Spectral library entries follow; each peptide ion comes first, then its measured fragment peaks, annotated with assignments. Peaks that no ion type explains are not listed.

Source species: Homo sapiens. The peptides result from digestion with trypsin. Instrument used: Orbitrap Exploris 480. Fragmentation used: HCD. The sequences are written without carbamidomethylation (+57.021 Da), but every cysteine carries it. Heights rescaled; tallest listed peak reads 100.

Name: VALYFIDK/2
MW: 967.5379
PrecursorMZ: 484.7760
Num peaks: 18
120.081 30 imm. F
129.103 19 y(1)-H2O
136.076 53 imm. Y
143.118 100 a(2)
147.113 31 y(1)
171.113 84 b(2)
262.141 60 y(2)
277.156 65 LY internal
283.146 28 YF-CO internal
311.141 39 YF internal
348.194 26 ALY internal
375.227 55 y(3)
424.225 40 LYF internal
495.263 17 ALYF internal
522.294 62 y(4)
685.361 69 y(5)
798.446 63 y(6)
869.479 52 y(7)
Conf.: 0.99

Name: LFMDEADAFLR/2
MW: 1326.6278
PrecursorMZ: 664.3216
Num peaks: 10
120.081 100 imm. F
175.120 18 y(1)
233.167 62 a(2)
261.162 30 b(2)
506.317 22 y(4)
692.374 27 y(6)
803.396 19 y(7)-H2O
821.418 45 y(7)
936.447 51 y(8)
1067.488 67 y(9)
Conf.: 0.99